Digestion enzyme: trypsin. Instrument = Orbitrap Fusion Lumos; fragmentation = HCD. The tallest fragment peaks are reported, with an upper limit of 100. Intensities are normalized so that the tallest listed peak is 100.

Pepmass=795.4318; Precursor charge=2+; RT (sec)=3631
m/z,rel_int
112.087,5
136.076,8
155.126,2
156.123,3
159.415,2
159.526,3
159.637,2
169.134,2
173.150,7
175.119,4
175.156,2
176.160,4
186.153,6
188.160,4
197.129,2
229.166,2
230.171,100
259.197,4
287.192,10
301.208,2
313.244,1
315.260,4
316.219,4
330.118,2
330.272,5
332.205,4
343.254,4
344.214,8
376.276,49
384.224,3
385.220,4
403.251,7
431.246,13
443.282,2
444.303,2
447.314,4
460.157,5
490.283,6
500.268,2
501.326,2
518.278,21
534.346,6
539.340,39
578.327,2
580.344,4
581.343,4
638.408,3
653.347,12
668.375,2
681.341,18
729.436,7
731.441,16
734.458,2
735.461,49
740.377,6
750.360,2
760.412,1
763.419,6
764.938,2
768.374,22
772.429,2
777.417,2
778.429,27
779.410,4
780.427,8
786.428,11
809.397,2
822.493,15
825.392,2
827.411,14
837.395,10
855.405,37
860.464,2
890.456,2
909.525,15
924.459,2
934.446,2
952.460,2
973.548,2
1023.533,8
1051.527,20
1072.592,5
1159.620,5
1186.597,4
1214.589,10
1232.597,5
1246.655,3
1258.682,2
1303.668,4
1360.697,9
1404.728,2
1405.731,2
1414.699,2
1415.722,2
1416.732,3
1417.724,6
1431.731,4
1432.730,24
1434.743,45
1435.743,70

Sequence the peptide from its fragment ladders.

Precursor m/z 795.4318, charge 2+, neutral mass 1588.849 Da.

y series (read from the C-terminus; start 19.018, water plus a proton):
y1 376.276: +357.258 = K(+229.16)
y2 539.340: +163.064 = Y
y3 638.408: +99.068 = V
y4 735.461: +97.053 = P
y5 822.493: +87.032 = S
y6 909.525: +87.032 = S
y7 1072.592: +163.067 = Y
y8 1159.620: +87.028 = S
y9 1246.655: +87.035 = S
y10 1303.668: +57.013 = G
From the final y ion to the full peptide (MH+): 286.19 = G with the terminal +229.16

Reading from the N-terminal end, the b series starts at a proton (1.007):
b1 287.192: +286.185 = G with the terminal +229.16
b2 344.214: +57.022 = G
b3 431.246: +87.032 = S
b4 518.278: +87.032 = S
b5 681.341: +163.063 = Y
b6 768.374: +87.033 = S
b7 855.405: +87.031 = S
b8 952.460: +97.055 = P
b9 1051.527: +99.067 = V
b10 1214.589: +163.062 = Y
Interval from the last b ion to the full peptide (MH+ less H2O): 357.26 = K(+229.16)

The assignment is (tmt)-GGSSYSSPVYK(tmt), and calculation gives its mass as 1588.850 Da.

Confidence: 0.99
Matched peaks:
imm Y 136.08
internal PV-CO 169.13
internal PV 197.13
tag ion 230.17
a1 259.20
b1 287.19
a2 316.22
b2 344.21
y1 376.28
a3 403.25
b3 431.25
a4 490.28
b4-H2O 500.27
b4 518.28
y2 539.34
y3 638.41
a5 653.35
b5 681.34
y4 735.46
a6 740.38
b6-H2O 750.36
b6 768.37
precursor-H2O 2+ 786.43
y5 822.49
a7 827.41
b7-H2O 837.40
b7 855.41
y6 909.53
a8 924.46
b8-H2O 934.45
b8 952.46
a9 1023.53
b9 1051.53
y7 1072.59
y8 1159.62
a10 1186.60
b10 1214.59
y9 1246.66
y10 1303.67